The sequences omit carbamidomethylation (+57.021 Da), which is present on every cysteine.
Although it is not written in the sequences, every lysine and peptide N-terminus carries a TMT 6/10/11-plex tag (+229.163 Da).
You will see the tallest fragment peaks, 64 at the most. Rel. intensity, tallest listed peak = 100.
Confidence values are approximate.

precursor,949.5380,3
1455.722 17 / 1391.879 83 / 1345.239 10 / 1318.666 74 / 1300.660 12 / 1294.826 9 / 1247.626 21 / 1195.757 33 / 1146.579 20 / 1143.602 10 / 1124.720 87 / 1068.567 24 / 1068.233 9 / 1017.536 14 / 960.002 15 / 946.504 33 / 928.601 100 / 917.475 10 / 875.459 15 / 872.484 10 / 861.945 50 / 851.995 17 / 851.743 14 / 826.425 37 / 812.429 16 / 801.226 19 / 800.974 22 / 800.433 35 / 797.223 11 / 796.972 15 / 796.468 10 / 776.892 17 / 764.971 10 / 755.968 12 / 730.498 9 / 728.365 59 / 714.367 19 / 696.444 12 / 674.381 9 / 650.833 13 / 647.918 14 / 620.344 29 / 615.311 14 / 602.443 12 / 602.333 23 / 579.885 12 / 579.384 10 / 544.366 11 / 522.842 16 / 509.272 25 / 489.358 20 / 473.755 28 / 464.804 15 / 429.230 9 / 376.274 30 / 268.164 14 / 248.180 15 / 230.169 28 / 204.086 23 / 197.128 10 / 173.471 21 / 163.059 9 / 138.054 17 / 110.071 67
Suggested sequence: TSTTPSAAAETAHPVAPVPTQILK
Probability: 99%
Error: -1.2 ppm
Bond coverage: 16 of 23
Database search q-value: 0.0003
Protein's organism: Chaetomium thermophilum
Order taken from the database: T1-T4, P5-A7, P17-V18, P19-T20
Explained peaks: 110.071 = immonium H | 197.128 = internal PV | 230.169 = whole tag | 268.164 = internal PVA | 376.274 = y1 | 464.804 = y6++ | 489.358 = y2 | 602.333 = b4-H2O | 602.443 = y3 | 620.344 = b4 | 647.918 = y10++ | 696.444 = y11++ | 728.365 = b13++ | 730.498 = y4 | 755.968 = y12-H2O++ | 764.971 = y12++ | 776.892 = b14++ | 826.425 = b15++ | 861.945 = b16++ | 875.459 = b7 | 928.601 = y6 | 946.504 = b8 | 960.002 = b18++ | 1017.536 = b9 | 1124.720 = y8 | 1146.579 = b10 | 1195.757 = y9 | 1247.626 = b11 | 1294.826 = y10 | 1300.660 = b12-H2O | 1318.666 = b12 | 1391.879 = y11 | 1455.722 = b13

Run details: Organism(s): Thermochaetoides thermophila. Sample conditions: strain: CGMCC 3.17990; material: mycelium; medium: CCM medium; time: 3 days growth; temperature: 30, 50 and 55 °C mixed in one TMT set; fraction: 11. Proteolytic enzyme: trypsin. The mass spectrometer used was Q Exactive Plus, with HCD as the fragmentation method.